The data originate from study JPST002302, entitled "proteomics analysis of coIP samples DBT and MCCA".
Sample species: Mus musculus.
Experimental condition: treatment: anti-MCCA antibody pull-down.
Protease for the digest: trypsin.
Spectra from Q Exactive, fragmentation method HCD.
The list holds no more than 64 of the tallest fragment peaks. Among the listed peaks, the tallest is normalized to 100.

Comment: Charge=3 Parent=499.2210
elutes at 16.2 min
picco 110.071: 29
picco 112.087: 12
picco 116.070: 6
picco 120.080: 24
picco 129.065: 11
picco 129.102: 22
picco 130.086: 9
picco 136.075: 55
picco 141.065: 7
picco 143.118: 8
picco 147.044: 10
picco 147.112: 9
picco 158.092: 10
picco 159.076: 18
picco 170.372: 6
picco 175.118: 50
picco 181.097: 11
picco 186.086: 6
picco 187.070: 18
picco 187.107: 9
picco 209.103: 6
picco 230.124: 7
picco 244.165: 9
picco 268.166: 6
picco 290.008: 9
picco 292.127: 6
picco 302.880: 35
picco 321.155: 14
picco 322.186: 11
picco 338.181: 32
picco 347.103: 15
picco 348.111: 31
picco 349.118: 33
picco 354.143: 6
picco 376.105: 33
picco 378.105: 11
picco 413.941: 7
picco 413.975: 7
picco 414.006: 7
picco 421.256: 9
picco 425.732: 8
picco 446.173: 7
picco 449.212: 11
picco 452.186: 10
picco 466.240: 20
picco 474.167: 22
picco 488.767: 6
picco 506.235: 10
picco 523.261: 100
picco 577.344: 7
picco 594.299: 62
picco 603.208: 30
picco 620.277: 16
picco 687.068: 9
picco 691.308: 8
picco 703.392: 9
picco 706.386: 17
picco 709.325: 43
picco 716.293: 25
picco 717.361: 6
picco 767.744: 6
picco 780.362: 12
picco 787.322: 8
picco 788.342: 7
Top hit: IAHVELADAGQYR, carrying an iron(III) ion in place of three protons (+52.911 Da) at an undetermined site, strong
Source protein: Basement membrane-specific heparan sulfate proteoglycan core protein (Hspg2, Q05793) | Organism: Mus musculus
Peak assignments:
imm(H) 110.071
imm(R-NH3) 112.087
int(AG) 129.065
imm(Y) 136.075
y1-NH3 158.092
int(AD-CO) 159.076
y1 175.118
int(GQ) 186.086
int(AD) 187.070
int(AH) 209.103
int(QY) 292.127
y2-NH3 321.155
b3 322.186
y2 338.181
b4 421.256
y3-NH3 449.212
y3 466.240
y4-NH3 506.235
y4 523.261
y5 594.299
b5 603.208
y6-H2O 691.308
y6 709.325
b6 716.293
y7 780.362
b7 787.322